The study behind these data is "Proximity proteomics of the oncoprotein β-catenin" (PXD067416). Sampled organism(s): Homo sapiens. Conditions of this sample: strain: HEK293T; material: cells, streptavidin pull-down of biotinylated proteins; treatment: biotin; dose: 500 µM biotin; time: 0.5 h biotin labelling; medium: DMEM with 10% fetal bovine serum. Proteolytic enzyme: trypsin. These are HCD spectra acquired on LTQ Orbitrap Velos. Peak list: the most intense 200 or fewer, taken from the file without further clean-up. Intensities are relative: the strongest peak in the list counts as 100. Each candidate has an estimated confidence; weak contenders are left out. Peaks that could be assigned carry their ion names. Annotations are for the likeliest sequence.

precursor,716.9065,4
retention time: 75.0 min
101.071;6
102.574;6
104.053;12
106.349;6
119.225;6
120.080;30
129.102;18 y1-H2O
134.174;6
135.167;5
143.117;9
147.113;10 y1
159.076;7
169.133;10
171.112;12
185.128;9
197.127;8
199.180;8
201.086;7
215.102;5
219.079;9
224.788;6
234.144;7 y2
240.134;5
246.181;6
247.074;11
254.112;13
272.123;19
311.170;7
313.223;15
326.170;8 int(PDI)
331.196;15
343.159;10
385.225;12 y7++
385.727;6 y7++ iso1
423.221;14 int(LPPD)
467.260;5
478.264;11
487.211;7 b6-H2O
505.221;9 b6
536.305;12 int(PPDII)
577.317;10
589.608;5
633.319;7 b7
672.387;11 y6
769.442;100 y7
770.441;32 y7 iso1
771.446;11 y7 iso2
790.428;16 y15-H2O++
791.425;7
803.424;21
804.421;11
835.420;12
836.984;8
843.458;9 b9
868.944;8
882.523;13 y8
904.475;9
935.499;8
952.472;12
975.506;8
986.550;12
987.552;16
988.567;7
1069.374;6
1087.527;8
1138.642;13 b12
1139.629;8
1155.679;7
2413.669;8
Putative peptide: SSGTTAKPLPVVKESSADLLLPPDIISK isolated at M+1
Chance of being right: 0.90
Elemental formula: C128H219N31O42
Matched intensity: 40%
Cleavages seen: 9 of 27
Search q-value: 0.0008
Protein match: Zinc finger protein 318 (ZNF318, Q5VUA4)
Residues: 1381-1408
Taxon: Homo sapiens
Neutral mass: 2863.597 Da (M+1 peak)
Stretches of unproven order: S1-A6, P8-L9, P10-V12, K13-L20, P23-I26